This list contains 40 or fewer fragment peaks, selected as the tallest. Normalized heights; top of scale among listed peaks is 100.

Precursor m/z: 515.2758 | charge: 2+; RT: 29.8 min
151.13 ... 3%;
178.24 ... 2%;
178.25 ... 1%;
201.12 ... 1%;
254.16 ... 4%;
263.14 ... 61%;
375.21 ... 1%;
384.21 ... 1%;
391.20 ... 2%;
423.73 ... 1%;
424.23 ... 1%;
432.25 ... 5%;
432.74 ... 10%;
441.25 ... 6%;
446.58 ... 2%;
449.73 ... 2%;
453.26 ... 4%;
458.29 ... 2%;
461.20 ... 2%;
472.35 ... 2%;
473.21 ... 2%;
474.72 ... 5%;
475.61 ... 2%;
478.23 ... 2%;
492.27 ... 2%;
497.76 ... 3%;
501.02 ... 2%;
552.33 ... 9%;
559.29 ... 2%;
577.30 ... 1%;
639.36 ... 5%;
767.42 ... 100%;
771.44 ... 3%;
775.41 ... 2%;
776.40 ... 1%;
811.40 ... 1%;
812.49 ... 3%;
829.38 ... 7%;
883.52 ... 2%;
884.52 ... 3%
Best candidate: RPAQVSQPF
P(correct): 0.99
Modified residues: none
Calculated monoisotopic mass: 1028.5403 Da
Error: -3.2 ppm
Backbone bonds with an ion: 6 of 8
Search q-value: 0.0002
Protein: Protein PRRC2C (PRRC2C, Q9Y520)
Location: 2628-2636
Precursor neutral mass: 1028.537 Da
Interpreted peaks: b2 (254.16); y2 (263.14); b7-H2O++ (375.21); b7++ (384.21); y3 (391.20); b8-H2O++ (423.73); b8-H2O++ M+1 (424.23); b8++ (432.74); b4 (453.26); y4-NH3 (461.20); y4 (478.23); b5 (552.33); y5-H2O (559.29); y5 (577.30); b6 (639.36); b7 (767.42); y7 (776.40)

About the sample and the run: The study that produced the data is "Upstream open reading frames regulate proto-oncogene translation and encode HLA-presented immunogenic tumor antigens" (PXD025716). The origin of the sample is Homo sapiens. Sample conditions: material: CD34-enriched hematopoietic progenitor cells from mobilized blood; clinical group: benign (no hematological malignancy); extract: HLA class I peptides (W6/32 immunoaffinity); method: nano-LC-MS/MS, Orbitrap Fusion Lumos, CID, positive. The spectra come from peptides that were not subjected to protease digestion. Fragmentation by CID.